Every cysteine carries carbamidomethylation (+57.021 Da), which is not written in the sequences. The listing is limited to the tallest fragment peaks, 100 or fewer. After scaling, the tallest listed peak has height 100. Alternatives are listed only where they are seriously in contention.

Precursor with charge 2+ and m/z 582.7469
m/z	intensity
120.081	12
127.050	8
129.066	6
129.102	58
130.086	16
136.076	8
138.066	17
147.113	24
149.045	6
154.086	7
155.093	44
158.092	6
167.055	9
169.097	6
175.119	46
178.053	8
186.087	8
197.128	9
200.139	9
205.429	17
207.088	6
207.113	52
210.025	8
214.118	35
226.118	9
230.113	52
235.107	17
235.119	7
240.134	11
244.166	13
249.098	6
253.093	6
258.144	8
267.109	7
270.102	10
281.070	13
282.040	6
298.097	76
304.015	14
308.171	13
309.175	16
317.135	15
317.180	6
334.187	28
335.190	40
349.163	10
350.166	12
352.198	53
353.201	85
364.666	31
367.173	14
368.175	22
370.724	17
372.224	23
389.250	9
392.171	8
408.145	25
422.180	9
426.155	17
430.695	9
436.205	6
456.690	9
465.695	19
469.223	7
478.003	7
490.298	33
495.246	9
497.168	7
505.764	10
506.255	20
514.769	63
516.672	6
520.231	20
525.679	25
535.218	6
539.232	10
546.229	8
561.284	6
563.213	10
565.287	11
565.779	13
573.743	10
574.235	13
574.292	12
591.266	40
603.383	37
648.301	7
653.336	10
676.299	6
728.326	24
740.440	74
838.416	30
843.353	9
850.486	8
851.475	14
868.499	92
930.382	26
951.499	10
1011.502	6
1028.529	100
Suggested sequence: SFSDHAQCGR, high, 99%
Mods: only the fixed ones
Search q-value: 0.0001
Protein: Protein N-terminal asparagine amidohydrolase (NTAN1, Q96AB6)
Organism: Homo sapiens
Peak annotations:
* 120.081 = imm(F)
* 158.092 = y1-NH3
* 175.119 = y1
* 207.113 = a2
* 235.107 = b2
* 364.666 = y6++
* 392.171 = y3
* 422.180 = y7++
* 456.690 = y8-H2O++
* 465.695 = y8++
* 520.231 = y4
* 539.232 = y9++
* 573.743 = prec-H2O++
* 591.266 = y5
* 728.326 = y6
* 843.353 = y7
* 930.382 = y8

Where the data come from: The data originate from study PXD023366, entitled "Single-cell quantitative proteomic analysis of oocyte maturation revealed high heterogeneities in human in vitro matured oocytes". The origin of the sample is Homo sapiens. Single oocytes lysed in RapiGest, reduced with DTT, alkylated with iodoacetamide, digested with trypsin, desalted on StageTips; label-free LC-MS/MS on a Q Exactive HF. Conditions of this sample: material: oocyte (single cell); time: germinal vesicle stage; treatment: none (immature). The proteins were cleaved with trypsin. Precursors were fragmented using HCD; instrument: Q Exactive HF.